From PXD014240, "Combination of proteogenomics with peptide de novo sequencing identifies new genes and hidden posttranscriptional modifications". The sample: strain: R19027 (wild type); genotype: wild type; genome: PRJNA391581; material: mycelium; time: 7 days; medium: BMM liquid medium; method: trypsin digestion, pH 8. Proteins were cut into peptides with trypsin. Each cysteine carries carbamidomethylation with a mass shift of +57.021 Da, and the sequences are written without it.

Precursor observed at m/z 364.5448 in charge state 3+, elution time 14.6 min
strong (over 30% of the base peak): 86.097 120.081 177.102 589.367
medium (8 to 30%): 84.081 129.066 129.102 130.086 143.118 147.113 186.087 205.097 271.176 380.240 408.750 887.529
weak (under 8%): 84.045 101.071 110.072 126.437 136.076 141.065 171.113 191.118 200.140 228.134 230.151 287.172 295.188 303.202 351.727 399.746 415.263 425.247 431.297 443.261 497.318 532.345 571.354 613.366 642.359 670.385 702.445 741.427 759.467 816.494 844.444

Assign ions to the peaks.
y_1	147.113
y_3	303.202
y_4	431.297
y_5	532.345
y_6	589.367
y_6++	295.188
y_7	702.445
y_7++	351.727
y_8	759.467
y_8++	380.240
y_9	816.494
y_9++	408.750
y_10	887.529
b_2	205.097
y_1-H2O	129.102
y_1-NH3	130.086
y_6-H2O	571.354
y_9-H2O++	399.746
a_2	177.102
int(AG-CO)	101.071
int(AG)	129.066
int(GL-CO)	143.118
int(GL)	171.113
int(AGG)	186.087
int(GGL)	228.134
int(TK)	230.151
int(GTK)	287.172
imm. K-NH3	84.081
imm. L/I	86.097
imm. F	120.081

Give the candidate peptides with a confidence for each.
GFAGGLGTKGVK [99%]

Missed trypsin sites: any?
Count: 1. Location: after K9.

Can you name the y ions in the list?
y1, y3, y4, y5, y6, y7, y8, y9 and y10.

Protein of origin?
5-oxoprolinase (SMACR_03136, A0A8S8ZXX1), residues 274 to 285.

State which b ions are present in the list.
b2.